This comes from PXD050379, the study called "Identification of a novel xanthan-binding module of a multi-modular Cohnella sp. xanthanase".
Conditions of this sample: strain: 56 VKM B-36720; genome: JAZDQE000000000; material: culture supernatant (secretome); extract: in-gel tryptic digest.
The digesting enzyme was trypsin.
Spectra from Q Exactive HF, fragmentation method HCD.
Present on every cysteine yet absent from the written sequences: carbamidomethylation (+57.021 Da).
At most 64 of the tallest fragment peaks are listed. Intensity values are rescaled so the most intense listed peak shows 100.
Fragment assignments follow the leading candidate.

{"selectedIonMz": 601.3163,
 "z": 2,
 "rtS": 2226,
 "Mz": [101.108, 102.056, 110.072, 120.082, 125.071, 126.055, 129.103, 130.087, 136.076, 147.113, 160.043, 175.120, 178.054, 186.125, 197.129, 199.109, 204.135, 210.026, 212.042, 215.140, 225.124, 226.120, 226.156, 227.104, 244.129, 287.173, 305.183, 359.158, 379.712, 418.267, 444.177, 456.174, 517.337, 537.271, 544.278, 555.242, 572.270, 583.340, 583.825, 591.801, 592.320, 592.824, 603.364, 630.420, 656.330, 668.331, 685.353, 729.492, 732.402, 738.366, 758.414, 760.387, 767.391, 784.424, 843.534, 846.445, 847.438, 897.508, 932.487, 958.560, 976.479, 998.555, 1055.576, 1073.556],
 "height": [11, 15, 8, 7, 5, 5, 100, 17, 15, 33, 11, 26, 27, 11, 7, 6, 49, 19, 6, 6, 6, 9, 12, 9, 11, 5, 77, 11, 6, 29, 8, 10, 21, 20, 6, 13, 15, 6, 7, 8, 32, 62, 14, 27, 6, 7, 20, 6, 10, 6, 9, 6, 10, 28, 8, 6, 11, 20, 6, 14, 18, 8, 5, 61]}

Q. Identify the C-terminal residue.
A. R = arginine.

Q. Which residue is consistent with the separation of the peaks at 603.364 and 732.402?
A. The gap amounts to 129.038; the matching residue is glutamate (E) at residue mass 129.043.

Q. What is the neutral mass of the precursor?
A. 1200.618 Da, calculated as (m/z − 1.00728) × 2.

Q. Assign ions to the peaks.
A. a1 101.11 | imm(E) 102.06 | imm(F) 120.08 | y1 175.12 | b2 226.16 | y9++ 537.27 | y5 603.36 | y6 732.40 | y7 847.44 | y8 976.48

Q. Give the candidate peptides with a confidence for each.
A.
* KPEDEPAFIR (0.99)
Further peaks fit a co-eluting peptide: KDDNVIVITGK [z=2] - y1 147.11 | y2 204.14 | b2 244.13 | y3 305.18 | b3 359.16 | y4 418.27 | y5 517.34 | b5 572.27 | y6 630.42 | b6 685.35 | y7 729.49 | b7 784.42 | y8 843.53 | b8 897.51 | y9 958.56 | b9 998.56 | b10 1055.58